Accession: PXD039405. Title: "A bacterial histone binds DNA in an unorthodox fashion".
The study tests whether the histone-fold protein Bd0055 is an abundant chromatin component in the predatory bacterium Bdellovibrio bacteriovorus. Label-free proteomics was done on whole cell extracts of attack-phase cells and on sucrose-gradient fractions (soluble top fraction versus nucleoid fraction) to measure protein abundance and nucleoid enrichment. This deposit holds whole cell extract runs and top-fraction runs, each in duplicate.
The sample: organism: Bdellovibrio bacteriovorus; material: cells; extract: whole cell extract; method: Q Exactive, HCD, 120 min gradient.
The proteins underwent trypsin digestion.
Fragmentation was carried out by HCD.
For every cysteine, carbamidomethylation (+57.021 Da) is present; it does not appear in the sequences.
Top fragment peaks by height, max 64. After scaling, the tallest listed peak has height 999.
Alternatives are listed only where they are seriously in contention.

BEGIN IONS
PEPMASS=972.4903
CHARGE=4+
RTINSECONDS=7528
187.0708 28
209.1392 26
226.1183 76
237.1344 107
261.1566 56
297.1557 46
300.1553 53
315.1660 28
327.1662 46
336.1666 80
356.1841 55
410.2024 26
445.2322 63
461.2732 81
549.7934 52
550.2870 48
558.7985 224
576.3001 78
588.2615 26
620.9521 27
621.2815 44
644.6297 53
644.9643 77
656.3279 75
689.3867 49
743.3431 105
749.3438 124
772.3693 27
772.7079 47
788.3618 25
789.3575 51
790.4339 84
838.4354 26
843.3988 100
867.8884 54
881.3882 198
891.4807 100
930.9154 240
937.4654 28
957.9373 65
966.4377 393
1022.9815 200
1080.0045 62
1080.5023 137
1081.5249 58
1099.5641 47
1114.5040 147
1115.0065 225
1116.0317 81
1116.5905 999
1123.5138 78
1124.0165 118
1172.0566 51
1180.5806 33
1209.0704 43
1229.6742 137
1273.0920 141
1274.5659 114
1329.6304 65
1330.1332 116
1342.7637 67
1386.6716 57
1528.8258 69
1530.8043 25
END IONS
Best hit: HVHAPFEYEEHQAGEVALNSLGELLPQTTIDSINK [confident]
Chemical formula: C172H264N46O57; Error: +3.8 ppm; Backbone bonds with an ion: 19 of 34; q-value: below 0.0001; Observed mass: 3885.932 Da
Fragment matches: y2 (261.1566), y4 (461.2732), y5 (576.3001), y6 (689.3867), y7 (790.4339), y8 (891.4807), y10 (1116.5905), y10++ (558.7985), y11 (1229.6742), y12 (1342.7637), y14 (1528.8258), b2 (237.1344), b4 (445.2322), b13++ (788.3618), b15++ (881.3882), b16++ (930.9154), b16+++ (620.9521), b17++ (966.4377), b17+++ (644.6297), b18++ (1022.9815), b19++ (1080.0045), b20++ (1123.5138), b20+++ (749.3438), b23++ (1273.0920), b24++ (1329.6304), y10-NH3 (1099.5641), y10-H2O++ (549.7934), y10-NH3++ (550.2870), b3-H2O (356.1841), b17-NH3++ (957.9373), b20-H2O++ (1114.5040), b20-NH3++ (1115.0065), a2 (209.1392), int. GE (187.0708), int. PQ (226.1183), int. LNS-H2O (297.1557), int. EVA (300.1553), int. LNS (315.1660), int. PQT (327.1662), int. PQTTID (656.3279), b16+++ M+1 (621.2815), b17+++ M+1 (644.9643), b19++ M+1 (1080.5023), b20++ M+1 (1124.0165), b24++ M+1 (1330.1332)